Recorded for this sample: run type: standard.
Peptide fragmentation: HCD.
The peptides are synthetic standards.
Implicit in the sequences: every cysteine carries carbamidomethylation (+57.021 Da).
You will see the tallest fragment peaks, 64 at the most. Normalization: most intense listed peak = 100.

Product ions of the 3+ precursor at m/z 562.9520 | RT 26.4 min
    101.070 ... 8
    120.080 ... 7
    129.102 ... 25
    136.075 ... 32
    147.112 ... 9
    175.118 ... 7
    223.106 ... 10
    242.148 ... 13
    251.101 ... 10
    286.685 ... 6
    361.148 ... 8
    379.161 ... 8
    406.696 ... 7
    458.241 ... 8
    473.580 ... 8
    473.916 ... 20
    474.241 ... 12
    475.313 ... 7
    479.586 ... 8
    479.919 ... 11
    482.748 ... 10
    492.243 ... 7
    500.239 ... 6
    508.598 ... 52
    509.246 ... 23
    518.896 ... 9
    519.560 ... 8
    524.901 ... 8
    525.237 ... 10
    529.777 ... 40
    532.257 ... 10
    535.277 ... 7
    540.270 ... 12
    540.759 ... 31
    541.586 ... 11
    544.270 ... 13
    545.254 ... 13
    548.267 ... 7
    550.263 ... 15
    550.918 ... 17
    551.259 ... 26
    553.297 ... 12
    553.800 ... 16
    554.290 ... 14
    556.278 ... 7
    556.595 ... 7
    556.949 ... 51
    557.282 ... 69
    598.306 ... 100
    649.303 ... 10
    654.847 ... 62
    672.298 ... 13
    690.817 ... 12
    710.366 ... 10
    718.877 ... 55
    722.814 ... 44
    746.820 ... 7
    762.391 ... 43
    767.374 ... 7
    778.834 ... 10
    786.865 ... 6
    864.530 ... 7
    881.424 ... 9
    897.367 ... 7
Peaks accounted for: 101.070 [imm(Q)], 136.075 [imm(Y)], 175.118 [y1], 223.106 [a2], 242.148 [internal-QL], 251.101 [b2], 286.685 [y4 2+], 361.148 [b3-H2O], 379.161 [b3], 479.586 [y11 3+], 479.919 [y11 3+ iso1], 492.243 [b4], 508.598 [y12 3+], 529.777 [y8 2+], 556.949 [prec-H2O 3+], 557.282 [prec-NH3 3+], 598.306 [y9 2+], 654.847 [y10 2+], 710.366 [y11-NH3 2+], 718.877 [y11 2+], 762.391 [y12 2+]
Shortlist:
1. YSQLHGWNEQLRR [high, 99%]
Modified residues: none
Bond coverage: 7 of 12
Precursor neutral mass: 1685.834 Da